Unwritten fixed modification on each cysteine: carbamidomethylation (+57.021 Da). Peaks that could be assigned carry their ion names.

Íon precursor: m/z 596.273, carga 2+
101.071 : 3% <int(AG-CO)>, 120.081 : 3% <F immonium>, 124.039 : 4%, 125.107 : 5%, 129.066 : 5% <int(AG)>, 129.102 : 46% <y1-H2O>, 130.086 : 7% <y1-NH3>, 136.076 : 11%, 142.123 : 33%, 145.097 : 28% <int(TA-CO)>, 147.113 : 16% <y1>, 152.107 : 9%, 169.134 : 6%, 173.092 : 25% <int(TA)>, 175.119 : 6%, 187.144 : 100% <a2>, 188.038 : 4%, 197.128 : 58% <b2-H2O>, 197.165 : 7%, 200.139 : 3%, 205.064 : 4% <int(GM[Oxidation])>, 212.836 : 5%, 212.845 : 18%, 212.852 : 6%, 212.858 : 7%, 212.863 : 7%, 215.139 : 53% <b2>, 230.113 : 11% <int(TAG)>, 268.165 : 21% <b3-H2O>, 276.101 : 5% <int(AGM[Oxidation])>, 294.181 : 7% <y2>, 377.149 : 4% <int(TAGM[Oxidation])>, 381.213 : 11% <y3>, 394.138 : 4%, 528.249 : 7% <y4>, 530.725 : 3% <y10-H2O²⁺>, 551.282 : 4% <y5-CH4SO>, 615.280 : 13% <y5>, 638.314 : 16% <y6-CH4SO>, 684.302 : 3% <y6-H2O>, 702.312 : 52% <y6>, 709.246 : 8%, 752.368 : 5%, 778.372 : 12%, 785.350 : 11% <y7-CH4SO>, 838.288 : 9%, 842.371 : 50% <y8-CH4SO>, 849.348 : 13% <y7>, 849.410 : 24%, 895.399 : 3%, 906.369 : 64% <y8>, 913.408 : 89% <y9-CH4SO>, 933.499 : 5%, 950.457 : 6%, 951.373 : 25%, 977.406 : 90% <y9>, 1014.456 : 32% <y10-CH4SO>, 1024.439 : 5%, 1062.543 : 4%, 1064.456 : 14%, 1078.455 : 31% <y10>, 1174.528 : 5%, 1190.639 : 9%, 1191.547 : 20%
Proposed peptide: ITAGM[Oxidation]SSM[Oxidation]SFK
Chance of being right: 99%
Alternative assignments: n/a
PTMs: oxidation on M5 and oxidation on M8 | Chemical formula: C49H82N12O18S2 | Monoisotopic mass: 1190.5311 Da | Neutral mass: 1190.531 Da

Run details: Derived from Nicotiana benthamiana. Proteins were subjected to digestion with trypsin. Where isotope peaks gave a fragment's charge, it was converted to its singly charged m/z.